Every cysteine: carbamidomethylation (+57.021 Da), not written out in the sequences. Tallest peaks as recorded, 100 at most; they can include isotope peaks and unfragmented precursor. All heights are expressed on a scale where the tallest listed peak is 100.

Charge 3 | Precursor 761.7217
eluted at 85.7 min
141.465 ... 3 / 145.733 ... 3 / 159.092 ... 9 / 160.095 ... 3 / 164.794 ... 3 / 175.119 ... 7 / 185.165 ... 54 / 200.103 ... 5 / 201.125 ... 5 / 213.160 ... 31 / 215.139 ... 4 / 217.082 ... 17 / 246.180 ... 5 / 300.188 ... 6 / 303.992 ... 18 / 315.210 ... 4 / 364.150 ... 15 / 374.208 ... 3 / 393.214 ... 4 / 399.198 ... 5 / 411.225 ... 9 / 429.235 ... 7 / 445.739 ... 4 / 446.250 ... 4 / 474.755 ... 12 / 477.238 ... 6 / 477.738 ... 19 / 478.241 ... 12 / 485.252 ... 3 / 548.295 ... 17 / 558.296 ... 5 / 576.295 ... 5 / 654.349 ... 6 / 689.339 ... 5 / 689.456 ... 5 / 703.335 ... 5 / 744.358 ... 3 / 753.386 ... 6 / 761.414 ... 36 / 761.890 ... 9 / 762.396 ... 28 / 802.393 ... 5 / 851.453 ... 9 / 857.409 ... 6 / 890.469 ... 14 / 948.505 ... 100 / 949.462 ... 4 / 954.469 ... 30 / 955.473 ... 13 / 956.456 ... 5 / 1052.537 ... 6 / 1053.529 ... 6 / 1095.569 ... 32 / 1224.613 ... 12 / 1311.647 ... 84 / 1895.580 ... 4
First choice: AQAQPVQLTDLYPGM(ox)TYTLR with an M+1 precursor (prob. 75%); alternatively AQAQPVQLTDLYP(ox)GMTYTLR with an M+1 precursor (prob. 5%)
Protein: Neurofascin (NFASC, A0A3Q1MFX0) | Location: 1149-1168 | Taxon: Bos taurus | Observed mass: 2282.143 Da (M+1 peak)
Peak labels (best match): {"175.119": "y1 +R", "954.469": "y8", "477.738": "y8^2+", "200.103": "b2 +AQ", "399.198": "b4 +AQ", "1052.537": "b10", "890.469": "y8-64", "445.739": "y8-64^2+", "1053.529": "y9-64", "1311.647": "b12-17", "374.208": "int LYP", "654.349": "int PVQLTD", "478.241": "y8^2+ 13C", "955.473": "y8 13C"}

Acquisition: Sample from Bos taurus. The study asks how a high versus moderate plane of nutrition from 2 to 12 weeks of age affects the proteome of the hypothalamic arcuate nucleus in dairy bull calves, in the context of earlier reproductive development. Arcuate nucleus tissue was collected at 12 weeks of age from calves in both diet groups and analysed by label-free proteomics, alongside miRNA and mRNA sequencing. Tissue homogenised with beads, protein extracted and digested with the PreOmics iST kit; peptides in 3% acetonitrile/0.1% formic acid analysed by label-free nanoLC-MS/MS on an M-Class UPLC coupled to a Q Exactive HF-X; MaxQuant/Andromeda search. Recorded for this sample: material: hypothalamic arcuate nucleus. Peptides were produced with trypsin as the protease. How were the ions fragmented? By HCD.